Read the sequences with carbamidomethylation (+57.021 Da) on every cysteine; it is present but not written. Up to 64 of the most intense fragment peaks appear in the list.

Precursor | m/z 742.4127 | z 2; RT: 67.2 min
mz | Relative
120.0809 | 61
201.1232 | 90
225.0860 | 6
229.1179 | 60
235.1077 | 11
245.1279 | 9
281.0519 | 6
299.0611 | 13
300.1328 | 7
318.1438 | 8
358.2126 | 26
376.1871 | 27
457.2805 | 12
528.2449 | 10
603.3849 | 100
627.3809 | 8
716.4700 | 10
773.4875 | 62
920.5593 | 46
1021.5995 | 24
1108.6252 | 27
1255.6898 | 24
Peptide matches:
  DIFSTFGIPFLVK (0.99)
Mods: none
Error: -0.9 ppm
Intensity explained: 91%
Backbone bonds with an ion: 7 of 12
From protein: Ubiquitin carboxyl-terminal hydrolase 7 (NEZAVI_LOCUS86, A0A9P0GUK6)
Position in protein: 1022-1034
Neutral mass: 1482.811 Da
Order not fixed by the main ion series: D1-I2, P9-K13
Peak labels: 120.0809 (immonium F), 201.1232 (a2), 229.1179 (b2), 235.1077 (internal-FS), 245.1279 (internal-PF), 358.2126 (internal-IPF), 376.1871 (b3), 457.2805 (internal-PFLV), 603.3849 (y5), 716.4700 (y6), 773.4875 (y7), 920.5593 (y8), 1021.5995 (y9), 1108.6252 (y10), 1255.6898 (y11)

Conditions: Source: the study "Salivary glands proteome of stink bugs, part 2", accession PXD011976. Source species: Nezara viridula. Conditions of this sample: material: salivary glands; sex and stage: mature female; extract: soluble protein extract, trypsin digest. The proteins underwent trypsin digestion. MS used: Q Exactive Plus.